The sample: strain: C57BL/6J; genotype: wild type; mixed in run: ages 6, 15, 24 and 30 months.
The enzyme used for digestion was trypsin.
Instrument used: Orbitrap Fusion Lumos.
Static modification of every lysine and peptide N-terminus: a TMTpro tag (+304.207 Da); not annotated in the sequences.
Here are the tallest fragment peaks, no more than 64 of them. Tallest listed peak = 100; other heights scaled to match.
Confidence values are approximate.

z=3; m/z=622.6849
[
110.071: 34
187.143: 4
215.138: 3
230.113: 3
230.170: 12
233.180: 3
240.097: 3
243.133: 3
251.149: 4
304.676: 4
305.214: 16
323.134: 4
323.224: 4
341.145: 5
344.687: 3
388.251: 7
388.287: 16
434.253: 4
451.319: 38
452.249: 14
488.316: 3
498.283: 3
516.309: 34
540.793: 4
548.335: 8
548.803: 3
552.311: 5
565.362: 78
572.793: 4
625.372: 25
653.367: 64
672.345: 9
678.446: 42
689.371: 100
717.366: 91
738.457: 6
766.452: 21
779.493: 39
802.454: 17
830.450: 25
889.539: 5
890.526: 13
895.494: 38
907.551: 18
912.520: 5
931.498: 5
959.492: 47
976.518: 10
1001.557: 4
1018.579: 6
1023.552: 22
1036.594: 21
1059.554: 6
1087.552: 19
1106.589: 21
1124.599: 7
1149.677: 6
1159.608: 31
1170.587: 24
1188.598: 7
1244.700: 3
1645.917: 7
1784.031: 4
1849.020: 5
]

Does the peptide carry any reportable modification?
Yes, report oxidation on M1.

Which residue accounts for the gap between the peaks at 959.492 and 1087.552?
Observed difference: 128.060. Matching residue: glutamine (Q). Residue mass: 128.059.

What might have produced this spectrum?
M[Oxidation]QHLEQTLNK [secure]

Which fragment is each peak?
451.32 is y1, 565.36 is y2, 678.45 is y3, 779.49 is y4, 907.55 is y5, 1036.59 is y6, 1149.68 is y7, 452.25 is b1, 717.37 is b3, 830.45 is b4, 959.49 is b5, 1087.55 is b6, 1188.60 is b7, 548.34 is y2-17, 889.54 is y5-18, 890.53 is y5-17, 1018.58 is y6-18, 516.31 is b2-64, 653.37 is b3-64, 766.45 is b4-64, 895.49 is b5-64, 1023.55 is b6-64, 1124.60 is b7-64, 1170.59 is b7-18, 552.31 is a2, 689.37 is a3, 802.45 is a4, 931.50 is a5, 1059.55 is a6, 187.14 is internal TL-28, 215.14 is internal TL, 230.11 is internal QT, 243.13 is internal LE, 251.15 is internal HL, 110.07 is immonium H, 305.21 is whole tag

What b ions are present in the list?
b1, b3, b4, b5, b6 and b7.

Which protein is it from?
Alpha-1-antitrypsin 1-2 (Serpina1b, P22599), residues 278 to 287 (other genes whose proteins hold it: 2).

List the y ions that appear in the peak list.
y1, y2, y3, y4, y5, y6 and y7.

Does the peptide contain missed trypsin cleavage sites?
Missed cleavages: none.